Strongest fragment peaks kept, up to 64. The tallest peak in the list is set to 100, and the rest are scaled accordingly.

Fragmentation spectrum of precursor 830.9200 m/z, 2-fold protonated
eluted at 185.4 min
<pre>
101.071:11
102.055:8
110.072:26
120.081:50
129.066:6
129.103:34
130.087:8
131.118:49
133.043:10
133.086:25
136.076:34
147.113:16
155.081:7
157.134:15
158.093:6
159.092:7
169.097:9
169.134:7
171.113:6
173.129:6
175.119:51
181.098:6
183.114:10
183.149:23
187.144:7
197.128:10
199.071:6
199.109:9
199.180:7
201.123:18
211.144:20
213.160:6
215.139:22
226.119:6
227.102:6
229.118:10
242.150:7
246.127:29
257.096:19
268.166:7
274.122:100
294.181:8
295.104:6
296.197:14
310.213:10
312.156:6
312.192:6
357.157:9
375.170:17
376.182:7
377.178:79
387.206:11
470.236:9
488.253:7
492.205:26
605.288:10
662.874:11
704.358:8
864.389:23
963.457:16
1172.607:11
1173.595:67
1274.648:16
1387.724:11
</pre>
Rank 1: LC(+57.02)ITPLVC(+57.02)VLN(+0.98)SDR
Estimated probability: 99%
Modified residues: carbamidomethylation on C2, carbamidomethylation on C8 and deamidation on N11
Chemical formula: C70H121N19O23S2
Share of listed intensity explained: 59%
Cleavages seen: 10 of 13
From protein: Schlafen family member 5 (SLFN5, Q08AF3)
Position in protein: 488-501
Protein's organism: Homo sapiens
Neutral mass: 1659.825 Da
What each peak is: b2 = 274.122, y3 = 377.178, y10 = 1173.595, y1 = 175.119, a2 = 246.127, y4 = 492.205, PL-CO internal = 183.149, y7 = 864.389, IT internal = 215.139, PL internal = 211.144, LN(+0.98)-CO internal = 201.123, C(+57.02)IT internal = 375.170, y11 = 1274.648, y8 = 963.457, b3 = 387.206, y12 = 1387.724, PLV internal = 310.213, LN(+0.98) internal = 229.118, y5 = 605.288, IT-H2O internal = 197.128, imm C(cam) = 133.043, TP internal = 199.109, C(+57.02)IT-H2O internal = 357.157, y6 = 704.358, ITP-H2O internal = 294.181, IT-CO internal = 187.144, b4 = 488.253, ITP internal = 312.192, LV internal = 213.160, y1-NH3 = 158.093, TP-H2O internal = 181.098, TP-CO internal = 171.113

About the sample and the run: In terms of species, the sample is from Homo sapiens. Sample conditions: material: peripheral blood mononuclear cells; treatment: inflammatory stimulation; extract: nuclear proteins; method: Q Exactive LC-MS/MS. Cleavage enzyme: trypsin. The technique used to fragment the peptides was HCD.